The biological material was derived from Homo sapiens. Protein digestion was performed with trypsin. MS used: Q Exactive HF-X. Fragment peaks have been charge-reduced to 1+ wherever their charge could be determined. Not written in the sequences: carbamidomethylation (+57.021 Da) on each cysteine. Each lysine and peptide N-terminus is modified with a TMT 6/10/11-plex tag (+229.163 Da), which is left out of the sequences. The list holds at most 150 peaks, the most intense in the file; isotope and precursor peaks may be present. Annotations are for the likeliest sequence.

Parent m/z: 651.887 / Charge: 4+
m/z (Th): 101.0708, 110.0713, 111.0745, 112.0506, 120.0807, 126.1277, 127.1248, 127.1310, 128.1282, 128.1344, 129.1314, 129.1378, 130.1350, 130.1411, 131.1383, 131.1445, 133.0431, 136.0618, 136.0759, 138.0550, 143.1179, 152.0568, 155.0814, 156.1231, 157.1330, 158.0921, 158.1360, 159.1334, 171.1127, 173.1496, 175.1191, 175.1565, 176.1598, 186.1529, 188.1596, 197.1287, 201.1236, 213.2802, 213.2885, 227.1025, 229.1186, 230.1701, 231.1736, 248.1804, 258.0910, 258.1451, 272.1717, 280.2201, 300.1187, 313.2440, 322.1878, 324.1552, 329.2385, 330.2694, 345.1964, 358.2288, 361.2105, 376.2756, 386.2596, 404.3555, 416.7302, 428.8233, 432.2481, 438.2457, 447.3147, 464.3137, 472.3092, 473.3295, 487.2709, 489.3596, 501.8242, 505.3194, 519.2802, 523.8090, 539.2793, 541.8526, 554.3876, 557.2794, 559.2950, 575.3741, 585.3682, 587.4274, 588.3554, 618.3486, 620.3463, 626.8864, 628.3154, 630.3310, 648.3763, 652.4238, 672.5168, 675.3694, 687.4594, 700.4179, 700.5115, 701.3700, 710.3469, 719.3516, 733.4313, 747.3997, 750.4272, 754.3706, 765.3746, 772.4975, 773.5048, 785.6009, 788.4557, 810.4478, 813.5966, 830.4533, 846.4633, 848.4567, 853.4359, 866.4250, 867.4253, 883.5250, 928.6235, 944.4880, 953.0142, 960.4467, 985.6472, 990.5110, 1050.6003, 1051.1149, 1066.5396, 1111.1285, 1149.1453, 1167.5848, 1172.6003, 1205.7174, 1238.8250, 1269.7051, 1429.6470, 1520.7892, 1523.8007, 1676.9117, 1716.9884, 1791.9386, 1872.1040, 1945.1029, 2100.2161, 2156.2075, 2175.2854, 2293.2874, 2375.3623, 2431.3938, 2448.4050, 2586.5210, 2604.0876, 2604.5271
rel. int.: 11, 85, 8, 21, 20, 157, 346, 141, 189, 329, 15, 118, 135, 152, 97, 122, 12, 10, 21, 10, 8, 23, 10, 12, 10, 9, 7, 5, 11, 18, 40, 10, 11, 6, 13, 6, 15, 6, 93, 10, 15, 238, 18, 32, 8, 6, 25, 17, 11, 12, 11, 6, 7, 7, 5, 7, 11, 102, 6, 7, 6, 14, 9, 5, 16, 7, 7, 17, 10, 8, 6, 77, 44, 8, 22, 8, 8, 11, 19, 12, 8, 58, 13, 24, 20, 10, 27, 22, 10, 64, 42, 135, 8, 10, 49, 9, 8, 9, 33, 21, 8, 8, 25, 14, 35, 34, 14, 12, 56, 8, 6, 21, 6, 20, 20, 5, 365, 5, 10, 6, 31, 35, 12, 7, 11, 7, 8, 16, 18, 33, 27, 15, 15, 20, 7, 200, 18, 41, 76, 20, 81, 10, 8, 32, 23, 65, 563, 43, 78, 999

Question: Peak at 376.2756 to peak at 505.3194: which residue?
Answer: Difference 129.0438, in line with glutamate (E) (residue mass 129.0426).

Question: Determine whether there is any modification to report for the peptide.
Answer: No, nothing to report.

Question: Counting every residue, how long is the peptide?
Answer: It contains 15 residues.

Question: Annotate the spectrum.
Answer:
  376.2756 y1 +K
  505.3194 y2 +E
  620.3463 y3 +D
  733.4313 y4 +L
  848.4567 y5 +D
  1205.7174 y6 +K
  810.4478 y10²⁺
  1676.9117 y11 +G
  1791.9386 y12 +D
  953.0142 y13²⁺ +L
  587.4274 b1 +K
  700.5115 b2 +L
  813.5966 b3 +L
  928.6235 b4 +D
  985.6472 b5 +G
  541.8526 b6²⁺ +P
  585.3682 b7²⁺ +S
  700.4179 b9²⁺ +TE
  1872.1040 b11 +KD
  2100.2161 b13 +LD
  830.4533 y5-H2O
  626.8864 b8-H2O²⁺
  672.5168 a2
  785.6009 a3
  2604.5271 parent
  588.3554 int TEK
  230.1701 tag ion
  126.1277 reporter
  127.1248 reporter
  127.1310 reporter
  128.1282 reporter
  128.1344 reporter
  129.1314 reporter
  129.1378 reporter
  130.1350 reporter
  130.1411 reporter
  131.1383 reporter
  131.1445 reporter
  231.1736 tag ion iso1

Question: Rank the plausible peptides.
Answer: KLLDGPSTEKDLDEK (99%)

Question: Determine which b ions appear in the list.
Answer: b1, b2, b3, b4, b5, b6, b7, b9, b11 and b13.

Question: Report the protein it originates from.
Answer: Transcription elongation factor A protein 1 (TCEA1, P23193), residues 75 to 89.

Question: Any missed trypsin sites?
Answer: Yes, 2: after K1 and K10.

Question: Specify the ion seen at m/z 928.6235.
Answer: m/z 928.6235 is assigned as b4, that is, the first 4 residues (KLLD), charge 1+.